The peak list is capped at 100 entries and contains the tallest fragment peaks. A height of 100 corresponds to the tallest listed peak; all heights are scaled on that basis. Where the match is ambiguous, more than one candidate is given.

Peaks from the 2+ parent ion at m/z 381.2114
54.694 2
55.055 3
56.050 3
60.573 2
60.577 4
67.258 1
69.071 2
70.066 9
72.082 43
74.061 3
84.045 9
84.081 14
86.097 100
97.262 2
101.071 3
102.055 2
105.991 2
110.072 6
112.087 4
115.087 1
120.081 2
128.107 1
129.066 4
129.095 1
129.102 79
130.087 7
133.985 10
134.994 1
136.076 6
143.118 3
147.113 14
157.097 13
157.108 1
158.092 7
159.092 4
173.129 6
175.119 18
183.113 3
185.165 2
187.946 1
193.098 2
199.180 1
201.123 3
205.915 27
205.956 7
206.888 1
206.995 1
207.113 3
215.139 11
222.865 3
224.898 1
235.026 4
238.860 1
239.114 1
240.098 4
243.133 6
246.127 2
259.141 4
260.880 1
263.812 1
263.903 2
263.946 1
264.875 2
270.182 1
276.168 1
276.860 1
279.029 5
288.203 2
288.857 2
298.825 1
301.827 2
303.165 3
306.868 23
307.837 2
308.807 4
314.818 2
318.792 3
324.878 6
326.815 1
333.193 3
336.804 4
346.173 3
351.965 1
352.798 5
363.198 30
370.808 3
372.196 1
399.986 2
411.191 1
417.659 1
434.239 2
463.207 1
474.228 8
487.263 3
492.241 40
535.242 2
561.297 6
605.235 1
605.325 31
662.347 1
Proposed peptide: GVIESTR (good)
Modified residues: none | Precursor mass error: +0.4 ppm | Backbone bonds with an ion: 5 of 6
Peak labels:
175.12 y(1)
276.17 y(2)
363.20 y(3)
492.24 y(4)
605.33 y(5)
303.17 y(5)(2+)
157.10 b(2)
270.18 b(3)
157.11 y(1)-H2O
158.09 y(1)-NH3
259.14 y(2)-NH3
346.17 y(3)-NH3
474.23 y(4)-H2O
129.10 a(2)
215.14 IE-CO internal
243.13 IE internal
72.08 imm. V
74.06 imm. T
84.05 imm. E-H2O
86.10 imm. L/I
102.06 imm. E
112.09 imm. R-NH3

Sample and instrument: Proteins were subjected to digestion with trypsin. The fragmentation method was HCD.